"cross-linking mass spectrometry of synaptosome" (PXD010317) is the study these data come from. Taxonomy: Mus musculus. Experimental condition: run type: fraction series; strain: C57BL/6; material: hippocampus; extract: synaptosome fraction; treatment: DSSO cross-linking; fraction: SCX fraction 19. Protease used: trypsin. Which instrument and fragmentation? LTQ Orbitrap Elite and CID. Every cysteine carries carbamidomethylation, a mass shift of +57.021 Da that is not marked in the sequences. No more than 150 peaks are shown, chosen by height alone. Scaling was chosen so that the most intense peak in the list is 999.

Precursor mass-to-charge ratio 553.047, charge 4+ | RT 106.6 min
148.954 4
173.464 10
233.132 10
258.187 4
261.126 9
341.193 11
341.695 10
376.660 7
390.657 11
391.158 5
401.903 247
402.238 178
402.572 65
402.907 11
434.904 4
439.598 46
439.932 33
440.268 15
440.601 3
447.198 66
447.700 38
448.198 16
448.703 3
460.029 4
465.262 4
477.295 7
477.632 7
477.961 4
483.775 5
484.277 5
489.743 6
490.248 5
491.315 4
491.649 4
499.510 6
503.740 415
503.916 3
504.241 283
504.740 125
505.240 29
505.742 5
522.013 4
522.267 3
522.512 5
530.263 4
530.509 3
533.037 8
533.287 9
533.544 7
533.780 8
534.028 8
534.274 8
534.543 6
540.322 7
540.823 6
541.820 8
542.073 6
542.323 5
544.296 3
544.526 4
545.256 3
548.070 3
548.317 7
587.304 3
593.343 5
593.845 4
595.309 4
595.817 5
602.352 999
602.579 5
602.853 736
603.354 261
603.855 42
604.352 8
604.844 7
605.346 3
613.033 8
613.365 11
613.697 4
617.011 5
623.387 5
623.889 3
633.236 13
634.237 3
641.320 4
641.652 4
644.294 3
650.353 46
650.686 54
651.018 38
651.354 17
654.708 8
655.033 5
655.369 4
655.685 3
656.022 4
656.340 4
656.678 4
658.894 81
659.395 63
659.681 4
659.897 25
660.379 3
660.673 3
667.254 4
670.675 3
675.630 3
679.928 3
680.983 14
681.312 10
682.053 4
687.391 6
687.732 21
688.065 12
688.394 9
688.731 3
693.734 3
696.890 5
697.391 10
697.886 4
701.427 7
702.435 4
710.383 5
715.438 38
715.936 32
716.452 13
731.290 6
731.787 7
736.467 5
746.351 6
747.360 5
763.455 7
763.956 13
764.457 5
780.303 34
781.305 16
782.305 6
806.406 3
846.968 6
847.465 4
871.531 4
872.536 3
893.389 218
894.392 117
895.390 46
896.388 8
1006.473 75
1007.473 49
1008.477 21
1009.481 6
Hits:
1. M[+15.9949]IPCDFLIPVQTQHPIRK	fairly confident
Formula: C99H161N27O26S2
Intensity explained: 70%
Backbone bonds with an ion: 5 of 17
Peaks accounted for: y10++ = 602.352, y10+++ = 401.903, y11++ = 658.894, y11+++ = 439.598, y12++ = 715.438, y12+++ = 477.295, y16+++ = 650.353, b2+ = 261.126, b5+ = 633.236, b6+ = 780.303, b7+ = 893.389, b8+ = 1006.473, y10-H2O++ = 593.343, a2+ = 233.132, int(PCDFLI) = 746.351, y10+++ isotope = 402.238, y10+++ 2nd isotope = 402.572, y10+++ 3rd isotope = 402.907, y11+++ isotope = 439.932, y11+++ 2nd isotope = 440.268, y11+++ 3rd isotope = 440.601, y12+++ isotope = 477.632, y10-H2O++ isotope = 593.845, y10++ isotope = 602.853, y10++ 2nd isotope = 603.354, y10++ 3rd isotope = 603.855, b5+ isotope = 634.237, y16+++ isotope = 650.686, y16+++ 2nd isotope = 651.018, y16+++ 3rd isotope = 651.354, y11++ isotope = 659.395, y11++ 2nd isotope = 659.897, y12++ isotope = 715.936, int(PCDFLI) isotope = 747.360, b6+ isotope = 781.305, b6+ 2nd isotope = 782.305, b7+ isotope = 894.392, b7+ 2nd isotope = 895.390, b7+ 3rd isotope = 896.388, b8+ isotope = 1007.473, b8+ 2nd isotope = 1008.477, b8+ 3rd isotope = 1009.481